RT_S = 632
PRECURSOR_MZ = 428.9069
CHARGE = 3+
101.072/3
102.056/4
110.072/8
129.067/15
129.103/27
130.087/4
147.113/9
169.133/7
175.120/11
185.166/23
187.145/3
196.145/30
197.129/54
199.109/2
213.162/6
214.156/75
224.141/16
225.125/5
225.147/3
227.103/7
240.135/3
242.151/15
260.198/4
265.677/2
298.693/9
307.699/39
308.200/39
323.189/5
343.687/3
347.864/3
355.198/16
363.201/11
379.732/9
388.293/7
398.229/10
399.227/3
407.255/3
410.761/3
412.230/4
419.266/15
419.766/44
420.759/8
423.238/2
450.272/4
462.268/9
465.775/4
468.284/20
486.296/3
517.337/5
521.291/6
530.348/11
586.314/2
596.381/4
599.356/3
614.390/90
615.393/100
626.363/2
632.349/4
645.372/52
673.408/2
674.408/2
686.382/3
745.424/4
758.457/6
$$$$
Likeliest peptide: LSRLESHVTSR
Confidence: high, 90%
Modified residues: none; Formula: C53H93N19O18; Matched intensity: 7%; Bonds covered: 6 of 10; Source protein: Envelope stress response membrane protein PspC (C3Y92_03505, A0A4P6HH92); Precursor neutral mass: 1283.699 Da
Marked peaks: immonium E 102.056; immonium H 110.072; y1 175.120; y6++ 343.687; y3 363.201; b7++ 412.230; prec-NH3+++ 423.238; y4 462.268; y10++ 586.314; b5 599.356; b6 686.382

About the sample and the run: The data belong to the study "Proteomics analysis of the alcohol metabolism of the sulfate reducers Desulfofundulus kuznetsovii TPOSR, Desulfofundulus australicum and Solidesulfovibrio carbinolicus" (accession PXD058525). The sample: material: cells; genotype: wild type; treatment: electron donor: methanol; dose: 20 mM; medium: sulfate basal medium with cobalt and vitamin B12; time: mid-exponential phase. The digest was prepared with trypsin. Mass spectrometer: Orbitrap Exploris 480. Fragmentation method: HCD.